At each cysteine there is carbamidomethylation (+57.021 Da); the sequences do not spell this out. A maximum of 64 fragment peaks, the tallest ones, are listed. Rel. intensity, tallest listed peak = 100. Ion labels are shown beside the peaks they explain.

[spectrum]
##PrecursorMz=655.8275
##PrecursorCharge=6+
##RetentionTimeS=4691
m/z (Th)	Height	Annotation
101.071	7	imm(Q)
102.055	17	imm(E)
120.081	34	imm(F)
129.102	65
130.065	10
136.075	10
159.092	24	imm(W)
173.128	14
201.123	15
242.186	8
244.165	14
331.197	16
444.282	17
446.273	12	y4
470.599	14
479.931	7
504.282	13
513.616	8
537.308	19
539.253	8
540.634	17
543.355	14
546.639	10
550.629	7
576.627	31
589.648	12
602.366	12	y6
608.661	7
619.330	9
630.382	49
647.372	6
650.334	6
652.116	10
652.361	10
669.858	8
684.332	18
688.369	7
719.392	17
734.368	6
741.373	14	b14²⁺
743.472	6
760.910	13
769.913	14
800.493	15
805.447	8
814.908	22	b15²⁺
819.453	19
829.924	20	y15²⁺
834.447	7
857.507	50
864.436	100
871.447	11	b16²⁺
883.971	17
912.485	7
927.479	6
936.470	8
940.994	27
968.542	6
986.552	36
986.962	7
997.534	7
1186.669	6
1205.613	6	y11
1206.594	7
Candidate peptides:
* NALKPDNRIESEGGFIETWNPNNKPFQCAGVALSR	weak
Neutral mass: 3928.921 Da

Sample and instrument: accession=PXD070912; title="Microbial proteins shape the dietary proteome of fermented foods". Sample details: material: tempeh; extract: SDS lysate, S-Trap tryptic peptides. Enzymatic digestion was performed using trypsin. Instrument = Orbitrap Exploris 480; fragmentation = HCD.